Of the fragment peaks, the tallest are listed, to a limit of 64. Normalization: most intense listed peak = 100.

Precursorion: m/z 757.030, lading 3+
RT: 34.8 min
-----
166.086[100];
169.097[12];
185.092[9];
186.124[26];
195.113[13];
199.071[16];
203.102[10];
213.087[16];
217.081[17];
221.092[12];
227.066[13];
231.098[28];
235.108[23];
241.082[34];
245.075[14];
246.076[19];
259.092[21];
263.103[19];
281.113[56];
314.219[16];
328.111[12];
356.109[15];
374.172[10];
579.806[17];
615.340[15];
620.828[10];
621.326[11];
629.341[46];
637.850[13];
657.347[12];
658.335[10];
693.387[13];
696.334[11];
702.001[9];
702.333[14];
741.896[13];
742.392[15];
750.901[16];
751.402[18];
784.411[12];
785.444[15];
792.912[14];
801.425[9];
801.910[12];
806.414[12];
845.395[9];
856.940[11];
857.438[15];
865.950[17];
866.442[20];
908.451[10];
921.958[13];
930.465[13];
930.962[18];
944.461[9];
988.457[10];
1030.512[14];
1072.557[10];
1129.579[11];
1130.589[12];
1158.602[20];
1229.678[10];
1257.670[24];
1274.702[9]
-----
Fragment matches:
- 166.086: y(1)
- 281.113: y(2)
- 186.124: b(2)
- 314.219: b(3)
- 629.341: b(5)
- 785.444: b(6)
- 1158.602: b(9)
- 579.806: b(9)^2+
- 1257.670: b(10)
- 693.387: b(11)^2+
- 750.901: b(12)^2+
- 801.425: b(13)^2+
- 865.950: b(14)^2+
- 930.465: b(15)^2+
- 263.103: y(2)-H2O
- 169.097: b(2)-NH3
- 620.828: b(10)-NH3^2+
- 741.896: b(12)-H2O^2+
- 742.392: b(12)-NH3^2+
- 792.912: b(13)-NH3^2+
- 856.940: b(14)-H2O^2+
- 857.438: b(14)-NH3^2+
- 921.958: b(15)-NH3^2+
- 1229.678: a(10)
- 199.071: int(DT-H2O)
- 203.102: int(TE-CO)
- 213.087: int(TE-H2O)
- 217.081: int(DT)
- 227.066: int(ED-H2O)
- 231.098: int(TE)
- 241.082: int(EE-H2O)
- 245.075: int(ED)
- 259.092: int(EE)
- 374.172: int(PFE)
- 621.326: b(10)-NH3^2+ 13C
- 751.402: b(12)^2+ 13C
- 930.962: b(15)^2+ 13C
Interpretation: KGKWERPFEVKDTEEEDF [99%]
Calculated mass: 2268.0699 Da | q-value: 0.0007 | Source protein: Alpha-1-antitrypsin (SERPINA1, P01009) | Residues: 215-232 | Observed mass: 2268.068 Da | Residues whose order the peaks leave open: K1-G2, W4-E5, P7-E9

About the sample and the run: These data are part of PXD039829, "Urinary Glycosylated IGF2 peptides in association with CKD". The sample originates from Homo sapiens. The sample: material: urine; method: CE-MS/MS, Orbitrap Velos, positive mode, HCD. No protease was added before measurement.